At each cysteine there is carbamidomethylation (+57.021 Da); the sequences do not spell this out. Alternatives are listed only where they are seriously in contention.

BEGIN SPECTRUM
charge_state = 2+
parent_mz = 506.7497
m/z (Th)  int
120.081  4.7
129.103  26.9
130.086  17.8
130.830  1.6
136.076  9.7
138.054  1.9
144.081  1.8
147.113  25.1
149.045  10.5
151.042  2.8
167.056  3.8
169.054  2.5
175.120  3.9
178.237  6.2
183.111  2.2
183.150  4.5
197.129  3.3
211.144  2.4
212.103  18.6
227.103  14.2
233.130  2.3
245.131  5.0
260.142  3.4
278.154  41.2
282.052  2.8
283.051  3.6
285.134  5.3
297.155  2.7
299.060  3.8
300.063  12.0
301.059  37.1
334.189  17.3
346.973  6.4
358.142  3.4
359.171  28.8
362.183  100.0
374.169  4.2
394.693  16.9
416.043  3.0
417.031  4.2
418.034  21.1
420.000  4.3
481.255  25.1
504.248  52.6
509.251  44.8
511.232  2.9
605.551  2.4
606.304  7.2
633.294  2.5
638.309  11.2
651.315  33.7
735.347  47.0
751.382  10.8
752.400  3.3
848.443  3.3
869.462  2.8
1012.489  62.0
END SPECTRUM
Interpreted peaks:
362.183: b(3)
1012.489: precursor
504.248: y(4)
735.347: b(6)
509.251: b(4)
278.154: y(2)
651.315: y(5)
359.171: b(6)-H2O(2+)
129.103: y(1)-H2O
147.113: y(1)
481.255: a(4)
130.086: y(1)-NH3
334.189: a(3)
394.693: y(6)(2+)
227.103: int. PE
606.304: b(5)
285.134: int. HF
245.131: int. FP
120.081: Imm-F
374.169: int. FPE
260.142: y(2)-H2O
358.142: int. PEM
197.129: a(2)
511.232: int. HFPE
Peptide: [Gln->pyro-Glu]-QLHFPEMK
Reliability: 99%
Molecular formula: C47H69N11O12S | Error: +0.1 ppm | Bond coverage: 6 of 7

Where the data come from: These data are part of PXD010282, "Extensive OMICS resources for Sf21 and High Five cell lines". Species listed for the study: Spodoptera frugiperda and Trichoplusia ni. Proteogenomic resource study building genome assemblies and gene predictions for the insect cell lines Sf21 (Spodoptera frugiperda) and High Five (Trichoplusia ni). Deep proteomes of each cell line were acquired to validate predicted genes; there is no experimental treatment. Sample details: strain: High Five; material: cells; extract: tryptic peptides, high pH reversed-phase prefractionated; method: MaxQuant Andromeda peak list, HCD FTMS. The protease here was trypsin. Note that fragments of known charge are reported as if singly charged.